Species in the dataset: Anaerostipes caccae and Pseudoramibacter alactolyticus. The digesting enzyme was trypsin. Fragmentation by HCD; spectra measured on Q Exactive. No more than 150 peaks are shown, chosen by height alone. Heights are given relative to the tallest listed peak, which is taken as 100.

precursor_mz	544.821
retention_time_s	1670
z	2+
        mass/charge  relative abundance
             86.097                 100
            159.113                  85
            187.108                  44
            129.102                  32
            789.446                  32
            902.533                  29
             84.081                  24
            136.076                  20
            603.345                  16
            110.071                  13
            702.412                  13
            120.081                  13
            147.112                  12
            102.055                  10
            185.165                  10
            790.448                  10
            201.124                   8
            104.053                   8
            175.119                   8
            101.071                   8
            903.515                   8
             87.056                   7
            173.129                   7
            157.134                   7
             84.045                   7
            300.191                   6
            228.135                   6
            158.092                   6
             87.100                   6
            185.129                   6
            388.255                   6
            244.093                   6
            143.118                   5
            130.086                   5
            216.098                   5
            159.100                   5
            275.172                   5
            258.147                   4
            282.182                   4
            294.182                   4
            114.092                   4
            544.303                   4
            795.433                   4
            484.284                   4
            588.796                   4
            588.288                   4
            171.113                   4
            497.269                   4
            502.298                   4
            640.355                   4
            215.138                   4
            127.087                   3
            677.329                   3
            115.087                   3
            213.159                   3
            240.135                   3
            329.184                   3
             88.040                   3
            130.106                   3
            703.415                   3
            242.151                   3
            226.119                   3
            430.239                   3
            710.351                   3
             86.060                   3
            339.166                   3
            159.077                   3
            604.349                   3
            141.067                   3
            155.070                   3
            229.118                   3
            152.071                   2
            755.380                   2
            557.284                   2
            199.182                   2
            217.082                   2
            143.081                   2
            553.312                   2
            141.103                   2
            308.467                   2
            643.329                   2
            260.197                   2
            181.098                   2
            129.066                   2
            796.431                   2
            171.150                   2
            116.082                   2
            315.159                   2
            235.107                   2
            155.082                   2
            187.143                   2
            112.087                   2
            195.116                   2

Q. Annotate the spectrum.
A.
  147.11 y1
  275.17 y2
  388.26 y3
  502.30 y4
  603.35 y5
  702.41 y6
  789.45 y7
  902.53 y8
  187.11 b2
  300.19 b3
  129.10 y1-H2O
  130.09 y1-NH3
  258.15 y2-NH3
  484.28 y4-H2O
  282.18 b3-H2O
  159.11 a2
  173.13 int. LS-CO
  185.17 int. VL-CO
  201.12 int. LS
  213.16 int. VL
  216.10 int. TN
  228.14 int. NL
  242.15 int. LQ
  329.18 int. TNL
  84.05 Q-NH3 immonium
  84.08 K-NH3 immonium
  86.10 L/I immonium
  87.06 N immonium
  101.07 Q immonium
  87.10 L/I immonium isotope
  130.11 y1-H2O isotope
  604.35 y5 isotope
  703.42 y6 isotope
  790.45 y7 isotope

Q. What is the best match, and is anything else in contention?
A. SVLSVTNLQK (high)

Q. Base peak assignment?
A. Ion: L/I immonium. m/z: 86.097. Corresponds to the immonium ion of leucine or isoleucine.

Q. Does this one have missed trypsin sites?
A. The peptide contains none.

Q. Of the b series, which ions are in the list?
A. b2 and b3.

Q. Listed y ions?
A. y1, y2, y3, y4, y5, y6, y7 and y8.